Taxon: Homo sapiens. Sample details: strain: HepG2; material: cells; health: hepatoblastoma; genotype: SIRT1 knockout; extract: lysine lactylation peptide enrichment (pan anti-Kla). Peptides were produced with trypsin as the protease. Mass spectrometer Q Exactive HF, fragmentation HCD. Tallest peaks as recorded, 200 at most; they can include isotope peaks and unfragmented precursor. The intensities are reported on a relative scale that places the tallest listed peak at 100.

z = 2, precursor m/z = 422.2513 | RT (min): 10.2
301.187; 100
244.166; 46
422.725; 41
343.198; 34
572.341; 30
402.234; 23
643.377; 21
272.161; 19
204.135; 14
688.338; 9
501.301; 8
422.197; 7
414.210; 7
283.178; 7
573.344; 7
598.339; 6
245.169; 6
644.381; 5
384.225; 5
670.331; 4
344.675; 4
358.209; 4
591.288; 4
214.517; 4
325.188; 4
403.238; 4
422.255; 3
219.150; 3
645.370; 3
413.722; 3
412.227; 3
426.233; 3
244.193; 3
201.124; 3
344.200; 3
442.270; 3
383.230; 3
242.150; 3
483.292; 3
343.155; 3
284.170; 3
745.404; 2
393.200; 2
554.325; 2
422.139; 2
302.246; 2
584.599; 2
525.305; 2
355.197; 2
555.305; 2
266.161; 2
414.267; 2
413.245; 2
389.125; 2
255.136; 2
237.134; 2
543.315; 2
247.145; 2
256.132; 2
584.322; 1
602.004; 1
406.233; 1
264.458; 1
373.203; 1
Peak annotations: 204.135: y2, 301.187: y3, 402.234: y4, 501.301: y5, 572.341: y6, 643.377: y7, 272.161: b2, 343.198: b3, 442.270: b4, 543.315: b5, 283.178: y3-H2O, 384.225: y4-H2O, 483.292: y5-H2O, 242.150: y5-H2O(2+), 554.325: y6-H2O, 255.136: b2-NH3, 325.188: b3-H2O, 525.305: b5-H2O, 244.166: a2, 413.245: precursor-H2O(2+), 201.124: internal VT, 355.197: internal VTPG, 245.169: a2 iso1, 344.200: b3 iso1, 403.238: y4 iso1, 573.344: y6 iso1, 644.381: y7 iso1
Leading candidate: K[+72.0211]AAVTPGK
Chance of being right: 0.75
Other possibilities: none of these, probability 0.25
Measured neutral mass: 842.488 Da